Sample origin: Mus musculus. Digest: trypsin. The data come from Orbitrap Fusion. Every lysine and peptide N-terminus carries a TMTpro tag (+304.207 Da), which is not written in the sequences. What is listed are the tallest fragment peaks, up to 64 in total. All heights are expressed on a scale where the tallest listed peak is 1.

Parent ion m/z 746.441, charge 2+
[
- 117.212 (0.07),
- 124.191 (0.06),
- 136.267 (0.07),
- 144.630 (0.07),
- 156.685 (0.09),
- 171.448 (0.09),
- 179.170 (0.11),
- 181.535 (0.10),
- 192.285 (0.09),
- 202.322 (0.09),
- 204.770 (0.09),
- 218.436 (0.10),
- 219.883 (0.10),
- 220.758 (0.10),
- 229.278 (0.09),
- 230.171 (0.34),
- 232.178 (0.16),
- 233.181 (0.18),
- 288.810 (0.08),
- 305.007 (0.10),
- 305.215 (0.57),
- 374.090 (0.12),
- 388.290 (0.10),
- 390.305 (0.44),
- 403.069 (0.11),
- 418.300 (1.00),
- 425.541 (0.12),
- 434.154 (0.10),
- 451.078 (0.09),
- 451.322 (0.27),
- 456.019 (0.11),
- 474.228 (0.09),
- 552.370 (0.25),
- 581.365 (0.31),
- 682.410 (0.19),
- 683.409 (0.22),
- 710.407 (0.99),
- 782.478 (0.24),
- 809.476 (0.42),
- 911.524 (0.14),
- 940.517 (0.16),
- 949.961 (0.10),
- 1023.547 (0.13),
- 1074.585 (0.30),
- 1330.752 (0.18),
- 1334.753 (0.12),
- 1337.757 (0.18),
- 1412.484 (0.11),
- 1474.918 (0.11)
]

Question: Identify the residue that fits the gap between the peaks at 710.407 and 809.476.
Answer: The gap equals 99.069 and corresponds to valine (V), which has a residue mass of 99.068.

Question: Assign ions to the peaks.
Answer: 451.322 -> y_1 | 552.370 -> y_2 | 683.409 -> y_3 | 782.478 -> y_4 | 911.524 -> y_5 | 1074.585 -> y_6 | 418.300 -> b_1 | 581.365 -> b_2 | 710.407 -> b_3 | 809.476 -> b_4 | 940.517 -> b_5 | 1023.547 -> b_6-18 | 390.305 -> a_1 | 682.410 -> a_3 | 305.215 -> cleaved tag

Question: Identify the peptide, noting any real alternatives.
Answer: {"LYEVMTK": "secure, 99%"}

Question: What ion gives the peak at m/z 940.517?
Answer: Identity of m/z 940.517: b_5 - the first 5 residues (LYEVM), charge 1+.